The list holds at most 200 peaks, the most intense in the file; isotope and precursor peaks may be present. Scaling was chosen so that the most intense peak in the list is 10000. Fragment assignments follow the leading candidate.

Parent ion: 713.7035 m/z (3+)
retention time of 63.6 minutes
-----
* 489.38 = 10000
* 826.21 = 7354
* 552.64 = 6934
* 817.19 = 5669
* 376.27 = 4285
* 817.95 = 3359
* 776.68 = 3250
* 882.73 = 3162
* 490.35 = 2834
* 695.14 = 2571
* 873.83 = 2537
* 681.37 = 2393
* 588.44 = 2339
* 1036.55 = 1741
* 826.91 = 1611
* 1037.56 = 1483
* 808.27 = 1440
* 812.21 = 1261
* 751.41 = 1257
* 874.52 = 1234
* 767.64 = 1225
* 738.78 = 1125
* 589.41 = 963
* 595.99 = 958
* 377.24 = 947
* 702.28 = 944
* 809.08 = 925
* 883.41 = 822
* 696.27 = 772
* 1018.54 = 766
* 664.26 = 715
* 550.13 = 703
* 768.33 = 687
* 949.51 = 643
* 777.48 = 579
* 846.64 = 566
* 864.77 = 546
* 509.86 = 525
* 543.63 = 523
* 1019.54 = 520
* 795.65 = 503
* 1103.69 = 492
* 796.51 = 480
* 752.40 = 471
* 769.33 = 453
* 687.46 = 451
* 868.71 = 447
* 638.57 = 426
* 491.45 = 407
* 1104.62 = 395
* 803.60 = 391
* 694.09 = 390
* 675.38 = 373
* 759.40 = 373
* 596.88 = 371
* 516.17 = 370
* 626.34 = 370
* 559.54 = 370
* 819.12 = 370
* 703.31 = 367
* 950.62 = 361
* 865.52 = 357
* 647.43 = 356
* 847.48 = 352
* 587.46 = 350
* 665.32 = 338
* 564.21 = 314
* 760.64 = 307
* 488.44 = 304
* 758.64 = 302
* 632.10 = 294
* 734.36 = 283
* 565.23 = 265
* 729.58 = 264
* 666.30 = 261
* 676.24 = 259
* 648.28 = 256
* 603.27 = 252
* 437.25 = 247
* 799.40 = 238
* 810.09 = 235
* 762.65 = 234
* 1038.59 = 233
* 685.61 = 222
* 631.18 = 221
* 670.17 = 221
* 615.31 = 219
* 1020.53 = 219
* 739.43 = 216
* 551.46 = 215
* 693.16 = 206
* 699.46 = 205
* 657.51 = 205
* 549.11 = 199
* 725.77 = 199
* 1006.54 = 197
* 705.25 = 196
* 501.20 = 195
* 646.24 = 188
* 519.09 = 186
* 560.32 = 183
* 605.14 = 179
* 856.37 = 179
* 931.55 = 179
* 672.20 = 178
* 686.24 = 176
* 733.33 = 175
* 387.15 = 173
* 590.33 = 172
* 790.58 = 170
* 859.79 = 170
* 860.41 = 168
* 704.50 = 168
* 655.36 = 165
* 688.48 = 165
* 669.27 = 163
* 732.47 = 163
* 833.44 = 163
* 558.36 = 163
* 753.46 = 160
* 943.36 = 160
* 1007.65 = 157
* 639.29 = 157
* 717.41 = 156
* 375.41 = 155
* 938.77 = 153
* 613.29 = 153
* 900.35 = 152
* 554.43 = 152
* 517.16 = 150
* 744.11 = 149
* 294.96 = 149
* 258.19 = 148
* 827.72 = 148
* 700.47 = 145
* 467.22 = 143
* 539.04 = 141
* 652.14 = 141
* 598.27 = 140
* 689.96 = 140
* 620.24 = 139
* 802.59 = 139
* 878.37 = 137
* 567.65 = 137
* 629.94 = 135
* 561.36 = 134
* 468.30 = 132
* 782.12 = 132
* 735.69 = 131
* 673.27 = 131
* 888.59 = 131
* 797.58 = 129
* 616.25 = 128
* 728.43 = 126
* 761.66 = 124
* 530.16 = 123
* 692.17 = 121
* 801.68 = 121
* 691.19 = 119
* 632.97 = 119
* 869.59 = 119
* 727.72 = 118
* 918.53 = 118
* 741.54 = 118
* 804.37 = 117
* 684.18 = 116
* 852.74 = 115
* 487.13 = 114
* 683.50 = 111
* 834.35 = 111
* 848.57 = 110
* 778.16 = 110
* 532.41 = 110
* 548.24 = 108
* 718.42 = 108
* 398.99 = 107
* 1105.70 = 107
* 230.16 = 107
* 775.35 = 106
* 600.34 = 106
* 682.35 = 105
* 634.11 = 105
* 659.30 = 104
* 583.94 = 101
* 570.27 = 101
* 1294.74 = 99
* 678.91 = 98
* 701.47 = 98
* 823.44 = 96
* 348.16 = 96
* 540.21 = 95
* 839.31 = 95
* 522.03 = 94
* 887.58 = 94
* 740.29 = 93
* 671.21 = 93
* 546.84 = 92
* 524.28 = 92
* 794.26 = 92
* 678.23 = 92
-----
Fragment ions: y2 489.38, b15²⁺ 826.21, y7²⁺ 552.64, y1 376.27, b14²⁺ 776.68, b16²⁺ 882.73, y2 13C 490.35, y10²⁺ 695.14, b16-H2O²⁺ or b16-NH3²⁺ 873.83, y3 588.44, b10 1036.55, b7 751.41, b14-H2O²⁺ 767.64, y11²⁺ 738.78, y3 13C 589.41, y8²⁺ 595.99, y1 13C 377.24, b10-H2O 1018.54, b6 664.26, b9 949.51, y5 846.64, y7 1103.69, b7 13C 752.40, y7 13C 1104.62, b9 13C 950.62, y5 13C 847.48, b6 13C 665.32, b7-NH3 734.36, b4 437.25, y4-H2O 699.46
Leading candidate: LDHALNSPTSPC(cam)EEVIK(tmt) [0.99]
Modified residues: carbamidomethylation on C12 and a TMT 6/10/11-plex tag on K17
Calculated mass: 2138.0881 Da
Explained intensity: 52%
Bonds covered: 9 of 16
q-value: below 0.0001
From protein: Phytanoyl-CoA hydroxylase-interacting protein-like (PHYHIPL, Q96FC7)
Species: Homo sapiens
Observed mass: 2138.089 Da
Residues whose order the peaks leave open: L1-A4, L5-N6, P8-T9, P11-C12

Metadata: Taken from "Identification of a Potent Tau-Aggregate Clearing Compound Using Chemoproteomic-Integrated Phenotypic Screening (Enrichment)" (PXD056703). Derived from Homo sapiens. Enzymatic digestion was performed using trypsin. Instrument used: Orbitrap Fusion Lumos. Fragmentation used: CID. Fragment masses are of low resolution, good to about 0.5 m/z.